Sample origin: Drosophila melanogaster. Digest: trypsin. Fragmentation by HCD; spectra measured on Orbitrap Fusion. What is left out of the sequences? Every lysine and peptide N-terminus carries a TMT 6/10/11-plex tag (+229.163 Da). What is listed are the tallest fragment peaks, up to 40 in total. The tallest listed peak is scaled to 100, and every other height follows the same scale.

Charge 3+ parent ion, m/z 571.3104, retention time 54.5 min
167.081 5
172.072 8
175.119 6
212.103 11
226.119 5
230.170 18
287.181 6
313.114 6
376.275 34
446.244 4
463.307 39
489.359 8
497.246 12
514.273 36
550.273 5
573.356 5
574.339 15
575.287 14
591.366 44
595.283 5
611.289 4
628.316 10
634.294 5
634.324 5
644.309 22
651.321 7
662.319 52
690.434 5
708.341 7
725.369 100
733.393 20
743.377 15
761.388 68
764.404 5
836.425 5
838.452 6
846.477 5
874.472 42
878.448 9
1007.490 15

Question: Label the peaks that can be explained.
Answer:
m/z 725.369: y6
m/z 761.388: b5
m/z 662.319: b4
m/z 874.472: b6
m/z 514.273: y4
m/z 644.309: b4-H2O
m/z 733.393: a5
m/z 230.170: whole tag
m/z 743.377: b5-H2O
m/z 575.287: b3
m/z 497.246: y4-NH3
m/z 212.103: internal PN
m/z 628.316: y5
m/z 708.341: y6-NH3
m/z 175.119: y1
m/z 838.452: y7
m/z 634.324: a4
m/z 226.119: internal PQ
m/z 846.477: a6
m/z 611.289: y5-NH3
m/z 446.244: b2

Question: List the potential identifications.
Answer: DTESVLIPNPQNR [99%]

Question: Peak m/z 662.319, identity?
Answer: Ion b4 is the peak at m/z 662.319: the first 4 residues (DTES), charge 1+.

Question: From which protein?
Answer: Endophilin B, isoform A (EndoB, Q8SYD9), residues 64 to 76; number of other genes with the same peptide: 1.

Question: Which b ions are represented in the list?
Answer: b2, b3, b4, b5 and b6.